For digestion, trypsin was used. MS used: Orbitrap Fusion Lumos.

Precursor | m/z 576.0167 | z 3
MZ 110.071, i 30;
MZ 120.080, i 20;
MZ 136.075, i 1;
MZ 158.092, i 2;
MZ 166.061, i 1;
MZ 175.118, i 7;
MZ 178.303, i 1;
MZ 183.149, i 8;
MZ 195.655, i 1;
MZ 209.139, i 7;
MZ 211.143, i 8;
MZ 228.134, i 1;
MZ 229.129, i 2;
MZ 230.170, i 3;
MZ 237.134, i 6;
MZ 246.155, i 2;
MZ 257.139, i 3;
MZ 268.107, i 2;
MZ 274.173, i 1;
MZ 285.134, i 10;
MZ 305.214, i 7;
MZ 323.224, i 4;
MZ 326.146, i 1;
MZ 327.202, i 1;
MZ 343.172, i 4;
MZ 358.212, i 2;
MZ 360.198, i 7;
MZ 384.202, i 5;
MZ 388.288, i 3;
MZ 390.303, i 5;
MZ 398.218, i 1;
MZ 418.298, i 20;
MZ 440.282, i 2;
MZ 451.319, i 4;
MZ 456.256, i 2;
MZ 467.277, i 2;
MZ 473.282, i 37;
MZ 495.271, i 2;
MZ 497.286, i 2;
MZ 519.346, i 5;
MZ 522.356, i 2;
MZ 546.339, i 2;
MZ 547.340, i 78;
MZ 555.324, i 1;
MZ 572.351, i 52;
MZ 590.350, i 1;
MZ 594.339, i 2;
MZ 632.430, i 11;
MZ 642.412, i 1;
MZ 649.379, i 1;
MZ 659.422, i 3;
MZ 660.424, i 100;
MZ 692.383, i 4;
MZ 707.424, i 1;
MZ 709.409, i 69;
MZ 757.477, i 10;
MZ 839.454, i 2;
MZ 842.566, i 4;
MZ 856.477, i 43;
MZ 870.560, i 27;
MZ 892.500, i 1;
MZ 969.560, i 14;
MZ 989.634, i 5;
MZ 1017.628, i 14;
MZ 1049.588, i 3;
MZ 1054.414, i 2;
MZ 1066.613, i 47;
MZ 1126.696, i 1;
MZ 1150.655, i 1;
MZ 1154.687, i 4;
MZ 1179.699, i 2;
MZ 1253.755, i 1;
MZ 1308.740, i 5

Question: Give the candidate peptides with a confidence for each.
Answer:
1. [TMTpro]-IEIPLFHVLNAR: 0.99

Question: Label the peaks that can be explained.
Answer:
- 110.071: immonium H
- 120.080: immonium F
- 158.092: y1-NH3
- 175.118: y1
- 183.149: internal IP-CO
- 209.139: internal HV-CO
- 211.143: internal IP
- 228.134: internal LN
- 229.129: y2-NH3
- 237.134: internal HV
- 246.155: y2
- 257.139: internal FH-CO
- 285.134: internal FH
- 305.214: intact tag
- 327.202: internal VLN
- 343.172: y3-NH3
- 358.212: internal PLF
- 360.198: y3
- 384.202: internal FHV
- 390.303: a1
- 398.218: internal LFH
- 418.298: b1
- 456.256: y4-NH3
- 473.282: y4
- 495.271: internal PLFH
- 497.286: internal LFHV
- 519.346: a2
- 547.340: b2
- 555.324: y5-NH3
- 572.351: y5
- 590.350: y10^2
- 594.339: internal PLFHV
- 632.430: a3
- 642.412: b3-H2O
- 660.424: b3
- 692.383: y6-NH3
- 707.424: internal PLFHVL
- 709.409: y6
- 757.477: b4
- 839.454: y7-NH3
- 842.566: a5
- 856.477: y7
- 870.560: b5
- 969.560: y8
- 989.634: a6
- 1017.628: b6
- 1049.588: y9-NH3
- 1066.613: y9
- 1126.696: a7
- 1154.687: b7
- 1179.699: y10
- 1253.755: b8
- 1308.740: y11

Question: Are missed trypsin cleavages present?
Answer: None were missed.

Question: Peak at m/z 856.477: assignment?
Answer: m/z 856.477 is y7: the last 7 residues (FHVLNAR), charge 1+.

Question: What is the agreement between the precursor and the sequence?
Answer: Error in ppm: +1.2 (calculated m/z 576.0160).